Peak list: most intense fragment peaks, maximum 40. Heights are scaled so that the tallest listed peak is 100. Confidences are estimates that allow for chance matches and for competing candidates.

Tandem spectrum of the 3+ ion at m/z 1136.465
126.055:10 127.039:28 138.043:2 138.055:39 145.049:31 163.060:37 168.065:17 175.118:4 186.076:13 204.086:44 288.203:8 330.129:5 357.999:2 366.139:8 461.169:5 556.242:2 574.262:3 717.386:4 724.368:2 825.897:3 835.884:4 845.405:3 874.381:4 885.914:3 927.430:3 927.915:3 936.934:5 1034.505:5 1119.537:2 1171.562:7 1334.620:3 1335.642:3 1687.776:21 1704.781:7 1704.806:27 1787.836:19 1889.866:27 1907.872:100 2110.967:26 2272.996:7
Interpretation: EEAMLYHN[+1702.5813]QTAELR
Chance of being right: 90%
PTMs: an N-glycan of composition HexNAc2Hex8 on N8
Elemental formula: C136H219N23O75S
Monoisotopic mass: 3406.3751 Da
Explained intensity: 58%
Bonds covered: 7 of 13
Peak labels:
126.055 10 unassigned
127.039 28 unassigned
138.043 2 unassigned
138.055 39 HexNAc fragment oxonium
145.049 31 unassigned
163.060 37 unassigned
168.065 17 HexNAc-2H2O oxonium
175.118 4 y1
186.076 13 HexNAc-H2O oxonium
204.086 44 HexNAc oxonium
288.203 8 y2
330.129 5 b3
357.999 2 unassigned
366.139 8 HexHexNAc oxonium
461.169 5 b4
556.242 2 b5-H2O
574.262 3 b5
717.386 4 y6
724.368 2 unassigned
825.897 3 unassigned
835.884 4 unassigned
845.405 3 unassigned
874.381 4 b7
885.914 3 unassigned
927.430 3 unassigned
927.915 3 unassigned
936.934 5 unassigned
1034.505 5 unassigned
1119.537 2 unassigned
1171.562 7 unassigned
1334.620 3 unassigned
1335.642 3 unassigned
1687.776 21 unassigned
1704.781 7 unassigned
1704.806 27 Y0
1787.836 19 unassigned
1889.866 27 unassigned
1907.872 100 Y1
2110.967 26 Y2
2272.996 7 Y3

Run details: Enzyme: trypsin. Analysis was carried out on Orbitrap Fusion Lumos.